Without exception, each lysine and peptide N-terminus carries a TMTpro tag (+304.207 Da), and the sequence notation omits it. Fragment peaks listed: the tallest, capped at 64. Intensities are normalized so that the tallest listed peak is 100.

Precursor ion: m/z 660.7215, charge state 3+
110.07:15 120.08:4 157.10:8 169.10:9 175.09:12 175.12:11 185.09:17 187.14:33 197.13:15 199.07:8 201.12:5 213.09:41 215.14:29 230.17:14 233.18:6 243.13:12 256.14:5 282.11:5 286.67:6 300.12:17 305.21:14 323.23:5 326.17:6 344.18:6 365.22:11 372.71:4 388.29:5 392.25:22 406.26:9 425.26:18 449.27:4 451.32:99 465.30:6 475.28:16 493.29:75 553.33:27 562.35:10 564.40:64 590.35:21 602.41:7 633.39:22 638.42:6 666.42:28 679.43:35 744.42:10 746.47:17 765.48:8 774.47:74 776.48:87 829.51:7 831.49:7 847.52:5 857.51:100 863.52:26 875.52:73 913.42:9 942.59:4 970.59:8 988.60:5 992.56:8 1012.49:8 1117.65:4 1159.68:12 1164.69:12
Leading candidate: STPAITLESPDIK (99%)
Modified residues: only the fixed ones | Chemical formula: C76[13C]14H152N16[15N]4O28 | Explained intensity: 76% | Backbone bonds with an ion: 11 of 12 | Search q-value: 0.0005
Ions assigned: y1 = 451.32, y2 = 564.40, y3 = 679.43, y4 = 776.48, y5 = 863.52, y6 = 992.56, b1 = 392.25, b2 = 493.29, b3 = 590.35, b5 = 774.47, b6 = 875.52, b7 = 988.60, b8 = 1117.65, b2-H2O = 475.28, b6-H2O = 857.51, b7-H2O = 970.59, a2 = 465.30, a3 = 562.35, a5 = 746.47, a6 = 847.52, int(SP-CO) = 157.10, int(PA) = 169.10, int(SP) = 185.09, int(IT-CO) = 187.14, int(IT-H2O) = 197.13, int(PD) = 213.09, int(IT) = 215.14, int(LE) = 243.13, int(SPD-H2O) = 282.11, int(SPD) = 300.12, int(PDI) = 326.17, int(TLE) = 344.18, whole tag = 305.21

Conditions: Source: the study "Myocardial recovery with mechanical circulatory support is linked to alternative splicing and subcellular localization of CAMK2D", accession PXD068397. In terms of species, the sample is from Homo sapiens. Proteins were cut into peptides with trypsin. These spectra were measured on Q Exactive HF-X. Charge deconvolution was applied to those fragments whose charge was readable.